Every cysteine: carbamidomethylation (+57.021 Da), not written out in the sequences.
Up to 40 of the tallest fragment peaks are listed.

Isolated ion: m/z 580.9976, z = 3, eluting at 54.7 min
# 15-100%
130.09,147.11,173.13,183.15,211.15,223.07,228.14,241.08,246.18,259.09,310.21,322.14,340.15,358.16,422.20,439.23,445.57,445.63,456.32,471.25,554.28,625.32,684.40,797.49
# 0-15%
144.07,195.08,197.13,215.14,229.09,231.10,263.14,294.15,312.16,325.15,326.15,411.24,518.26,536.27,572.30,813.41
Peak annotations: y1+ 147.11, y2+ 246.18, y4+ 456.32, y6+ 684.40, y7+ 797.49, b2+ 259.09, b3+ 358.16, b4+ 471.25, b5+ 572.30, y1-NH3+ 130.09, b2-H2O+ 241.08, b3-H2O+ 340.15, b5-H2O+ 554.28, b6-H2O+ 625.32, a1+ 144.07, a2+ 231.10, PI-CO internal 183.15, LT-H2O internal 197.13, PI internal 211.15, LT internal 215.14, LN internal 228.14, NN internal 229.09, PIV internal 310.21, NNP internal 326.15, LNNP internal 439.23
Assignment: [+42.0106]-ESVLTATSILNNPIVK (90%)
PTMs: acetylation on the N-terminus | Chemical formula: C77H133N19O26 | Calculated monoisotopic mass: 1739.9669 Da | Precursor error: +2.3 ppm | Intensity explained: 77% | Bond coverage: 9 of 15 | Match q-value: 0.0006 | Source protein: DBIRD complex subunit ZNF326 (ZNF326, Q5BKZ1) | Residues: 444-459

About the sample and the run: The sample was prepared from Homo sapiens. The proteins underwent trypsin digestion. Mass spectrometer Q Exactive, fragmentation HCD.